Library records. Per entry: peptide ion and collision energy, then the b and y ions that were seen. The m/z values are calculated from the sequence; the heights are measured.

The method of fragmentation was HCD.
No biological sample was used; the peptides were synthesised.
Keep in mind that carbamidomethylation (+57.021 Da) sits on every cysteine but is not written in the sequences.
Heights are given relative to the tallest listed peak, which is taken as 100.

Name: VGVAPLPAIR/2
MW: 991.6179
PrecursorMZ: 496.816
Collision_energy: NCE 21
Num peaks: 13
157.10 3 b(2)
256.17 25 b(3)
327.20 41 b(4)
333.72 17 y(6) 2+
369.24 16 y(7) 2+
418.77 4 y(8) 2+
456.29 7 y(4)
537.34 3 b(6)
569.38 2 y(5)
666.43 100 y(6)
737.47 24 y(7)
836.54 2 y(8)
893.56 5 y(9)

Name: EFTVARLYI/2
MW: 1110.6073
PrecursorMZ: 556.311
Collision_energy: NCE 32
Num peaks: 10
132.10 19 y(1)
277.12 10 b(2)
477.23 6 b(4)
564.35 13 y(4)
635.39 100 y(5)
734.46 48 y(6)
817.46 10 b(7)
835.50 93 y(7)
980.52 7 b(8)
982.57 6 y(8)

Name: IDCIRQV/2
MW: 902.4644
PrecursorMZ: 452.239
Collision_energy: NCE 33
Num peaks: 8
118.09 16 y(1)
229.12 14 b(2)
389.15 5 b(3)
402.25 14 y(3)
515.33 18 y(4)
658.33 6 b(5)
675.36 61 y(5)
790.39 100 y(6)

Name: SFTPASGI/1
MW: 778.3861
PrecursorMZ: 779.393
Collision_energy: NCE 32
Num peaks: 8
132.10 4 y(1)
189.12 4 y(2)
235.11 12 b(2)
276.16 16 y(3)
336.16 9 b(3)
347.19 8 y(4)
444.25 100 y(5)
545.29 15 y(6)